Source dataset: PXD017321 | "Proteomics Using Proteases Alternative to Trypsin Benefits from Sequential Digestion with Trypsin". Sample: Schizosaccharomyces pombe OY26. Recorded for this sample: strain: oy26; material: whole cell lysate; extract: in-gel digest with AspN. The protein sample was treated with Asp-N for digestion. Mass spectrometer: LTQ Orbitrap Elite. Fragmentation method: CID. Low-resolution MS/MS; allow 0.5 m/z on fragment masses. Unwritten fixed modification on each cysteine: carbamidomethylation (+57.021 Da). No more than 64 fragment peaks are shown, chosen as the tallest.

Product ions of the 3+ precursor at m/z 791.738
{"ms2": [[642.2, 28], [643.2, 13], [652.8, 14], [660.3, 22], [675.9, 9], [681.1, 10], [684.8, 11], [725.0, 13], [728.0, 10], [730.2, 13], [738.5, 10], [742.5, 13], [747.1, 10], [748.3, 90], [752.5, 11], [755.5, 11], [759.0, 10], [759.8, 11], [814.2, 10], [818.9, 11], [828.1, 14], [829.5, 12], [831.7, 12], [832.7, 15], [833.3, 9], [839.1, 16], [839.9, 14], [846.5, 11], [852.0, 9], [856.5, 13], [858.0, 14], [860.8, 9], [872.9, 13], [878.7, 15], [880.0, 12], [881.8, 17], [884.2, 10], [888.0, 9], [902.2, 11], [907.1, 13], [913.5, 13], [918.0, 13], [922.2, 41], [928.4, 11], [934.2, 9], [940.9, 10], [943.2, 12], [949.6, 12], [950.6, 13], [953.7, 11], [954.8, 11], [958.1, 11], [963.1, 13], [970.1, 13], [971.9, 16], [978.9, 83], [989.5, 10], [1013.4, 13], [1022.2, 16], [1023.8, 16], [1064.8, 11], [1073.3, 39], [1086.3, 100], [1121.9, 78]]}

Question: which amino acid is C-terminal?
L/I = leucine or isoleucine.

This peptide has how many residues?
The peptide has 21 residues.

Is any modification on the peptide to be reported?
No, none.

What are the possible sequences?
DIVFNYASSKKISEEMISQAI [confident]

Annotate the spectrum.
748.3 [b20³⁺] | 752.5 [b6] | 856.5 [b15²⁺] | 922.2 [b16²⁺] | 978.9 [b17²⁺] | 1022.2 [b18²⁺] | 1023.8 [y18²⁺] | 1073.3 [y19²⁺] | 1086.3 [b19²⁺] | 1121.9 [b20²⁺]

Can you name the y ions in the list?
y18 and y19.

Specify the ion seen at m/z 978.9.
The signal at m/z 978.9 is annotated b17²⁺: the first 17 residues (DIVFNYASSKKISEEMI), charge 2+.